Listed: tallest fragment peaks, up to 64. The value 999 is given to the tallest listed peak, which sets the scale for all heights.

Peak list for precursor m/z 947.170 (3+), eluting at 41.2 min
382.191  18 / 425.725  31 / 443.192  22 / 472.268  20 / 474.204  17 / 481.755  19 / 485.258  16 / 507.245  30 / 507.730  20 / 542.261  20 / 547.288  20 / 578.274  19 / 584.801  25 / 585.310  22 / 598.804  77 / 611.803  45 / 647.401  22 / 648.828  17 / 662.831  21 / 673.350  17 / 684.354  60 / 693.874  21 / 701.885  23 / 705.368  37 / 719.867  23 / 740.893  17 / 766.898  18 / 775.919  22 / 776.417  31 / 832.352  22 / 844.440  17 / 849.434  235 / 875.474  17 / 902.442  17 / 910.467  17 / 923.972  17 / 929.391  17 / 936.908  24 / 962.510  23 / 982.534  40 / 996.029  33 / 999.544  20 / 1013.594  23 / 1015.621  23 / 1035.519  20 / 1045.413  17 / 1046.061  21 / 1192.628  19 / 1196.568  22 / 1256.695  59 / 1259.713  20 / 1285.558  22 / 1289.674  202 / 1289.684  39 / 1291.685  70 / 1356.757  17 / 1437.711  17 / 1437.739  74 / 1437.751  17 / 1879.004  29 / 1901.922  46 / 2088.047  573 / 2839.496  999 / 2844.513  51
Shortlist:
1. LPEATRNDLDAIGALPVMLPHGASAGPR: 90%
PTMs: none
Formula: C123H203N37O38S
Matched intensity: 52%
Bonds covered: 7 of 27
Organism: Caulobacter vibrioides
Measured neutral mass: 2838.488 Da
Interpreted peaks: 2839.496 is precursor, 849.434 is y9, 1289.674 is y13, 598.804 is b11²⁺, 1437.739 is b14, 1291.685 is b12-H2O, 996.029 is b19²⁺, 776.417 is b15²⁺ 13C, 701.885 is y14²⁺, 962.510 is y10, 775.919 is b15²⁺, 1196.568 is b11, 547.288 is y11²⁺, 1192.628 is y12, 481.755 is y10²⁺, 766.898 is b15-H2O²⁺

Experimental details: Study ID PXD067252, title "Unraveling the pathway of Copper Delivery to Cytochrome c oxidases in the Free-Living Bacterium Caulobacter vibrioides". Biological source: Caulobacter vibrioides NA1000. The protease here was trypsin. The mass spectrometer was timsTOF Pro.